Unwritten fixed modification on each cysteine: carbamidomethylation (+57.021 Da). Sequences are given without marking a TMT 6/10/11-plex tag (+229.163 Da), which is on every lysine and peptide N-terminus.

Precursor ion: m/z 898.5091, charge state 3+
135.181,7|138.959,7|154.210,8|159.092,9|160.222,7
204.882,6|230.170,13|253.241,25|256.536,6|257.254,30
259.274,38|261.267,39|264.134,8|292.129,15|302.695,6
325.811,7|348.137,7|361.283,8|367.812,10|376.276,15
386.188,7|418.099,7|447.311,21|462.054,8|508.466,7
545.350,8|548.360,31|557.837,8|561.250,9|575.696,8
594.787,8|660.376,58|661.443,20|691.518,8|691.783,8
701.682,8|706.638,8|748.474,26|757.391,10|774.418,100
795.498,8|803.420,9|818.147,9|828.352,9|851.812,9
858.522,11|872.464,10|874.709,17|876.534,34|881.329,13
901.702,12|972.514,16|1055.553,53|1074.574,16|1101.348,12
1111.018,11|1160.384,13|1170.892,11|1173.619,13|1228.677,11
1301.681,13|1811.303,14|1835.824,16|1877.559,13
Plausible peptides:
- TTLDNPTTVQYAGLIQSLTAK (0.99)
Formula: C114[13C]8H203N27[15N]2O38
Theoretical neutral mass: 2692.5053 Da
Error: +0.1 ppm
Matched intensity: 44%
Backbone bonds with an ion: 10 of 20
Neutral mass: 2692.505 Da
Peak annotations:
774.418 → b_5
660.376 → b_4
1055.553 → b_8-18
876.534 → y_6
548.360 → y_3
748.474 → y_5
447.311 → y_2
661.443 → y_4
972.514 → b_7
376.276 → y_1
292.129 → int. QY
230.170 → whole tag
858.522 → y_6-18
757.391 → b_5-17
545.350 → b_3
264.134 → int. QY-28

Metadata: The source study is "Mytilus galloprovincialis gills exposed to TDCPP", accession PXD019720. Taxon: Mytilus galloprovincialis. The sample: run type: fraction series; material: gills; mixed conditions: control, solvent control (acetone) and TDCPP 10 µg/L at 7 and 28 days; extract: high pH reversed-phase peptide fraction; fraction: fraction 7. The protein sample was treated with trypsin for digestion. Instrument for these spectra: LTQ Orbitrap Elite.